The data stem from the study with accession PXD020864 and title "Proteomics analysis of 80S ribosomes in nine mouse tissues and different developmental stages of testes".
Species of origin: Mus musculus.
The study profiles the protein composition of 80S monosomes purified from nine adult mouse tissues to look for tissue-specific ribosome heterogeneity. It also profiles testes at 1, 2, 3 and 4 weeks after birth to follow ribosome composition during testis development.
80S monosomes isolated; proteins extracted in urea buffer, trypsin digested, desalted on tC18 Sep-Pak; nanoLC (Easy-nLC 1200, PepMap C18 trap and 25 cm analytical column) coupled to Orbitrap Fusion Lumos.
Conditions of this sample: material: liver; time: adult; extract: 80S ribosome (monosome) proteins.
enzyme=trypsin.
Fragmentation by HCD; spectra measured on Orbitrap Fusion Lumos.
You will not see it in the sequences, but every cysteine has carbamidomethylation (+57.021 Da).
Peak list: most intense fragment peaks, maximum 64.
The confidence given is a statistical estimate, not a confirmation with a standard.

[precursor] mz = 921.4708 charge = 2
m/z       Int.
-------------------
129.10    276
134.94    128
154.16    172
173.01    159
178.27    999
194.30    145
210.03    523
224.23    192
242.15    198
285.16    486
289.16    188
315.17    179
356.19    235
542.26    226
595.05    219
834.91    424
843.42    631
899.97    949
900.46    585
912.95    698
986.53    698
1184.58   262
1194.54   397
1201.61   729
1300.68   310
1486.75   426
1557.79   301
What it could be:
1. [Carbamyl]-IQAGEVSQPSREQLEK 0.40
Precursor neutral mass: 1840.927 Da
Ion assignments:
129.10 → a1
242.15 → QL internal
285.16 → b2
315.17 → VSQ internal
356.19 → b3
542.26 → b5
834.91 → y15-NH3^2
843.42 → y15^2
912.95 → prec-NH3^2
986.53 → y8
1184.58 → y10-NH3
1201.61 → y10
1300.68 → y11
1486.75 → y13
1557.79 → y14